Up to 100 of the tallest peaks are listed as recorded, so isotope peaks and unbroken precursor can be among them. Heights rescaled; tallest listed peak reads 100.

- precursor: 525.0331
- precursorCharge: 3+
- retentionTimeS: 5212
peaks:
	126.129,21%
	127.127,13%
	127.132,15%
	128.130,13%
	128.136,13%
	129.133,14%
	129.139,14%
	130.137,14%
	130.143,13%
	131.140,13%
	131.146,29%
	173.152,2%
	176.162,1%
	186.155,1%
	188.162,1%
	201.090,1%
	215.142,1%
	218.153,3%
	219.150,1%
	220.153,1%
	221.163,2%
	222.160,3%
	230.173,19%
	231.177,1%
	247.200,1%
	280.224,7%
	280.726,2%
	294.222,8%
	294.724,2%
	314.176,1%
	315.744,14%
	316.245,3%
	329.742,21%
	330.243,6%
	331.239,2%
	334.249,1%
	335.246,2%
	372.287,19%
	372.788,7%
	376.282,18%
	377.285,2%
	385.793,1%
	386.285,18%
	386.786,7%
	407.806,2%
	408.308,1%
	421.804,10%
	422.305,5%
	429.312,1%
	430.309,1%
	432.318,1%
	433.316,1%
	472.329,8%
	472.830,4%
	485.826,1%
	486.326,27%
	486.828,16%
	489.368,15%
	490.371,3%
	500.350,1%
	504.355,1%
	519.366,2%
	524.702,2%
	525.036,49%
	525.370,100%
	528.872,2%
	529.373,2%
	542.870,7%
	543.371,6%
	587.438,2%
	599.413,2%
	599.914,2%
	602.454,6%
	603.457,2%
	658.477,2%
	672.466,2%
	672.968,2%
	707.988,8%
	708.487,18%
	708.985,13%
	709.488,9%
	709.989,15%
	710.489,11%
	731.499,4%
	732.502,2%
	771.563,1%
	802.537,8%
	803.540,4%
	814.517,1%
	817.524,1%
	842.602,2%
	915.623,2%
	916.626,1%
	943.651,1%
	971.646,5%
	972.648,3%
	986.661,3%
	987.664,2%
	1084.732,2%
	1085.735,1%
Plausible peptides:
1. [TMT6plex]-K[TMT6plex]AIAEILK[TMT6plex] [99%]
Formula: C65[13C]12H136N13[15N]3O17
Error: +12.2 ppm
Matched intensity: 62%
Bonds covered: 7 of 7
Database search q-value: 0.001
Protein match: Small ribosomal subunit protein uS8 (rpsH, B8G1Y0)
Protein positions: 34-41
Species: Desulfitobacterium hafniense
Fragment annotation: 376.282 y1 +K[TMT6plex], 489.368 y2 +L, 602.454 y3 +I, 731.499 y4 +E, 802.537 y5 +A, 915.623 y6 +I, 986.661 y7 +A, 587.438 b1 +[TMT6plex]-K[TMT6plex], 294.222 b1++, 658.477 b2 +A, 329.742 b2++, 771.563 b3 +I, 386.285 b3++, 842.602 b4 +A, 421.804 b4++, 971.646 b5 +E, 486.326 b5++, 1084.732 b6 +I, 542.870 b6++, 599.413 b7++ +L, 943.651 a5, 525.036 prec+++, 201.090 internal AE, 314.176 internal IAE, 230.173 intact tag, 126.129 tag reporter, 127.127 tag reporter, 127.132 tag reporter, 128.130 tag reporter, 128.136 tag reporter, 129.133 tag reporter, 129.139 tag reporter, 130.137 tag reporter, 130.143 tag reporter, 131.140 tag reporter, 131.146 tag reporter, 231.177 intact tag 13C, 294.724 b1++ 13C, 330.243 b2++ 13C, 377.285 y1 13C, 386.786 b3++ 13C, 422.305 b4++ 13C, 486.828 b5++ 13C, 490.371 y2 13C, 543.371 b6++ 13C, 599.914 b7++ 13C, 603.457 y3 13C, 732.502 y4 13C, 803.540 y5 13C, 916.626 y6 13C, 972.648 b5 13C, 987.664 y7 13C, 1085.735 b6 13C

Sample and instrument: Organism: Desulfitobacterium hafniense DCB-2. Conditions of this sample: strain: DCB-2; material: cells; extract: OFF-Gel peptide fraction; fraction: 11. Digest: trypsin. Instrument and fragmentation method: Orbitrap Fusion Lumos, HCD.